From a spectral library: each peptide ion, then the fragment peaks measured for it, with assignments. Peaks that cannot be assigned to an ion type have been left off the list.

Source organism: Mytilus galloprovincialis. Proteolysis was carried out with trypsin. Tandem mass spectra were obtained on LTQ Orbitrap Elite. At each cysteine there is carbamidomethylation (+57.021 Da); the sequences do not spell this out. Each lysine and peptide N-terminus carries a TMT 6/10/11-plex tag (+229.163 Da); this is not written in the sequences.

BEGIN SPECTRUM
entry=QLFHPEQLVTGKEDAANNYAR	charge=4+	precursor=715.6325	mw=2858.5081
m/z, RelativeIntensity, assignment
101.070, 38, imm Q
110.071, 549, imm H
120.080, 103, imm F
136.075, 56, imm Y
175.119, 136, y1
199.107, 185, internal PE-CO
214.155, 77, internal QL-CO
227.102, 246, internal PE
230.170, 324, whole tag
235.118, 39, internal HP
242.149, 36, internal QL
258.108, 59, internal EQ
330.233, 103, a1
355.160, 312, internal PEQ
358.228, 451, b1
443.318, 130, a2
468.243, 57, internal PEQL
471.312, 744, b2
506.236, 32, y4-NH3
523.259, 31, y4
590.385, 233, a3
618.380, 999, b3
708.341, 38, y6
727.444, 305, a4
755.438, 500, b4
779.377, 308, y7
894.406, 75, y8
953.538, 93, a6
981.533, 145, b6
1023.450, 81, y9
1081.594, 47, a7
1109.589, 133, b7
1222.675, 34, b8
1437.730, 86, y11
1538.771, 357, y12
1750.920, 173, y14
1861.959, 59, y15-NH3
1878.979, 83, y15
2105.076, 113, y17
END SPECTRUM
Chance of being right: 99%